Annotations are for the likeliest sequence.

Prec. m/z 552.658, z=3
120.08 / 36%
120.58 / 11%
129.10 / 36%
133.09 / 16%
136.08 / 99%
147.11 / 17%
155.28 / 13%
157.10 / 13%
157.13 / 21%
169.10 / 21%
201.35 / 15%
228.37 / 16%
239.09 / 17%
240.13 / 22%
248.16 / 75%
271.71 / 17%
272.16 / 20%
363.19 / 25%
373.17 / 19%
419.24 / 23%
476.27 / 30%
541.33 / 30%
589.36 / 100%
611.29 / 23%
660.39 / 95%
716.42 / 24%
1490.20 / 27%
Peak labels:
147.11	y1 +K
248.16	y2 +T
363.19	y3 +D
476.27	y4 +I
589.36	y5 +I
660.39	y6 +A
541.33	b6
129.10	y1-H2O
169.10	b2-H2O
240.13	b3-H2O
157.10	internal GV
272.16	internal SAL
Putative peptide: VSALLGVENLAIIDTK, fairly confident, 90%
Chemical formula: C74H130N18O24
Intensity explained: 56%
Bond coverage: 7 of 15
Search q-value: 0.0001
Neutral mass: 1654.952 Da

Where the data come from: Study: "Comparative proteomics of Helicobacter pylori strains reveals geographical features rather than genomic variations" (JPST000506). Sample details: organism: Helicobacter pylori. Protein digestion was performed with trypsin.